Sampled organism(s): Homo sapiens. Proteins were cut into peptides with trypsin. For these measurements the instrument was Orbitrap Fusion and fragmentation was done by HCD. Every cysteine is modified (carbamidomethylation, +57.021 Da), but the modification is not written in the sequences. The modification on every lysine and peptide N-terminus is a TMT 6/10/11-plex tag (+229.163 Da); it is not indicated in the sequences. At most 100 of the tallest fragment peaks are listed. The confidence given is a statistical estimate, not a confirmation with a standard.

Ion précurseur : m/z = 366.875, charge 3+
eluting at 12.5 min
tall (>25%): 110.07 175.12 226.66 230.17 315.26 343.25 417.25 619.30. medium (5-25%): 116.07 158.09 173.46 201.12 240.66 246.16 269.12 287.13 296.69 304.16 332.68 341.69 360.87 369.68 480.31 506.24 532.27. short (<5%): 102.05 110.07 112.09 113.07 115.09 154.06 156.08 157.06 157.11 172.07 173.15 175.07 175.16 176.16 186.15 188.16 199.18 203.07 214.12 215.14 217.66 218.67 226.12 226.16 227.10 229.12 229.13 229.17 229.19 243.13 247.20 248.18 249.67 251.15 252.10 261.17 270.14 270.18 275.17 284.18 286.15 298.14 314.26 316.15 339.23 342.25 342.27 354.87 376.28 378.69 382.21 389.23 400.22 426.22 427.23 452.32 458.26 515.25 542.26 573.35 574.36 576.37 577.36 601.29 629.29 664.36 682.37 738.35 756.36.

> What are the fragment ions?
175.12 -> y1, 304.16 -> y2, 417.25 -> y3, 532.27 -> y4, 619.30 -> y5, 756.36 -> y6, 378.69 -> y6++, 343.25 -> b1, 480.31 -> b2, 240.66 -> b2++, 284.18 -> b3++, 682.37 -> b4, 341.69 -> b4++, 157.11 -> y1-H2O, 158.09 -> y1-NH3, 286.15 -> y2-H2O, 287.13 -> y2-NH3, 400.22 -> y3-NH3, 515.25 -> y4-NH3, 601.29 -> y5-H2O, 738.35 -> y6-H2O, 369.68 -> y6-H2O++, 275.17 -> b3-H2O++, 664.36 -> b4-H2O, 332.68 -> b4-H2O++, 389.23 -> b5-H2O++, 315.26 -> a1, 452.32 -> a2, 360.87 -> parent-H2O+++, 175.07 -> int. SD-CO, 201.12 -> int. DL-CO, 203.07 -> int. SD, 215.14 -> int. LE-CO, 229.12 -> int. DL, 243.13 -> int. LE, 298.14 -> int. SDL-H2O, 316.15 -> int. SDL, 102.05 -> imm(E), 110.07 -> imm(H), 112.09 -> imm(R-NH3), 230.17 -> tag ion

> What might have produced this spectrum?
  LHSDLER (near certain, 99%)